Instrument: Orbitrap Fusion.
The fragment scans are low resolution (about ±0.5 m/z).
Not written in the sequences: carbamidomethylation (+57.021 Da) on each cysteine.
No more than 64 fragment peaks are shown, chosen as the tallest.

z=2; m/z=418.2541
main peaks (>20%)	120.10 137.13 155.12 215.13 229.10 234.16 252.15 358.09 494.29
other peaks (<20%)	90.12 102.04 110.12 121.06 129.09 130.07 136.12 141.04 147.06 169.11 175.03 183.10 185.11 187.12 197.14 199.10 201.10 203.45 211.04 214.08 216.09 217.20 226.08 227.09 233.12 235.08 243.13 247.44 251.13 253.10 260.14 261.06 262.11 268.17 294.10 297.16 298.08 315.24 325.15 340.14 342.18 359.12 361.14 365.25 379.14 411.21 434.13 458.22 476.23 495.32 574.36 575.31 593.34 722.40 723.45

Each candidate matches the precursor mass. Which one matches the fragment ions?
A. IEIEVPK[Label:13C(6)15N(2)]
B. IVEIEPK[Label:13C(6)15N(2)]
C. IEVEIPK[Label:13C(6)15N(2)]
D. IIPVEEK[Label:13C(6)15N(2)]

IEVEIPK[Label:13C(6)15N(2)], choice C. How many b and y ions match? 6 for A, 6 for B, 10 for C and 3 for D.

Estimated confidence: 99%
Interpreted peaks:
m/z 252.15: y2
m/z 137.13: y1-H2O
m/z 215.13: a2
m/z 155.12: y1
m/z 494.29: y4
m/z 234.16: y2-H2O
m/z 243.13: b2
m/z 722.40: y6
m/z 365.25: y3
m/z 593.34: y5
m/z 495.32: y4 isotope
m/z 297.16: y5++
m/z 476.23: y4-H2O
m/z 723.45: y6 isotope
m/z 342.18: b3